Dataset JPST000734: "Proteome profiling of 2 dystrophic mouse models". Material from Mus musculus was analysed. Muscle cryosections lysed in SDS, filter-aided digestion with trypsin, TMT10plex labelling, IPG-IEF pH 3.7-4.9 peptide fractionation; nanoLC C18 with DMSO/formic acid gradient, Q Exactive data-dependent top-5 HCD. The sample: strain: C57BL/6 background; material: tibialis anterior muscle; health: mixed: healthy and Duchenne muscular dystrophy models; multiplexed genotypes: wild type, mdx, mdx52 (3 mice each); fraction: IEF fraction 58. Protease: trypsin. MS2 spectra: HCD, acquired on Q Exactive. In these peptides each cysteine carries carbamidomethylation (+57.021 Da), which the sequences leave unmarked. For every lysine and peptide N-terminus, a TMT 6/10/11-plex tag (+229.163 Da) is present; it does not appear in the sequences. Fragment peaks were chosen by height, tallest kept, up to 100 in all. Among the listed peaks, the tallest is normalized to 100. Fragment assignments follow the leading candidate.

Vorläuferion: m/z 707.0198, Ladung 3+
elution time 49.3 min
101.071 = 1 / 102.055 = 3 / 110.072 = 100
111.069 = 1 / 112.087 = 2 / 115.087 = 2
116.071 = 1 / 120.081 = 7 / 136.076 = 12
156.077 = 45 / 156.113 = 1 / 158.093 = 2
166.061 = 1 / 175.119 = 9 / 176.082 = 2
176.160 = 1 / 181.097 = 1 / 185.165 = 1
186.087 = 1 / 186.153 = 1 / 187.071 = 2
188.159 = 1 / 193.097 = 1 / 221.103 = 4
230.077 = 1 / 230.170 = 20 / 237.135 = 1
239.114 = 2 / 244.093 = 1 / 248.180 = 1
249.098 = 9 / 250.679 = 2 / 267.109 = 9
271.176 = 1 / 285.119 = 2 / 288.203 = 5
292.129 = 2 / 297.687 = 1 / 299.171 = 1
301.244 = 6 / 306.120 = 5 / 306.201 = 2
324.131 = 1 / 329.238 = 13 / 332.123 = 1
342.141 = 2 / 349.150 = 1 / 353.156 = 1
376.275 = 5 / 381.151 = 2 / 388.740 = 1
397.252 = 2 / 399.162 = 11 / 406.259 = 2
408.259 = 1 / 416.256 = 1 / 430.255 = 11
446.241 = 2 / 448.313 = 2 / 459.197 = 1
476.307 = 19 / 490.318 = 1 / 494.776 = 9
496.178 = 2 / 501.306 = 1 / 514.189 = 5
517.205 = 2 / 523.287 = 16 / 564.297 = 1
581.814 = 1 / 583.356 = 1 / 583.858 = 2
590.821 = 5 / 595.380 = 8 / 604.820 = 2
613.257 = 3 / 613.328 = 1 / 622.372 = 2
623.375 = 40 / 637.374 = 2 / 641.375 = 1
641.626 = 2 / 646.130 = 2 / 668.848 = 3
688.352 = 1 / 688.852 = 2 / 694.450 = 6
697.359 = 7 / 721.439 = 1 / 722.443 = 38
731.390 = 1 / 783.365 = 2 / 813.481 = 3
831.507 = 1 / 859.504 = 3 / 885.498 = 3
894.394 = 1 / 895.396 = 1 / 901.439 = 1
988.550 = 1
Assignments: 156.08 = y1, 285.12 = y2, 342.14 = y3, 399.16 = y4, 514.19 = y5, 613.26 = y6, 783.37 = y8, 329.24 = b1, 476.31 = b2, 623.38 = b3, 722.44 = b4, 859.50 = b5, 430.26 = b5++, 988.55 = b6, 494.78 = b6++, 523.29 = b7++, 604.82 = b8++, 668.85 = b9++, 697.36 = b10++, 267.11 = y2-H2O, 324.13 = y3-H2O, 381.15 = y4-H2O, 496.18 = y5-H2O, 894.39 = y9-NH3, 688.35 = b10-H2O++, 688.85 = b10-NH3++, 301.24 = a1, 448.31 = a2, 595.38 = a3, 694.45 = a4, 831.51 = a5, 158.09 = internal-QG-CO, 186.09 = internal-QG, 187.07 = internal-EG, 230.08 = internal-DGG, 237.14 = internal-VH, 244.09 = internal-GGE, 292.13 = internal-YQ, 299.17 = internal-QGL, 349.15 = internal-GYQ, 101.07 = imm Q, 102.06 = imm E, 110.07 = imm H, 120.08 = imm F, 136.08 = imm Y, 230.17 = whole tag, 895.40 = y9-NH3 iso1
Proposed sequence: VFFVHEGYQGLVDGGEH, probability 99%
PTMs: only the fixed ones
Formula: C95[13C]4H140N23[15N]O28
Matched intensity: 80%
Cleavages seen: 16 of 16
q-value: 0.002
From protein: ATP-dependent 6-phosphofructokinase, muscle type (Pfkm, P47857)
Position in protein: 48-64
Species: Mus musculus
Peptide ends: one end was not made by the enzyme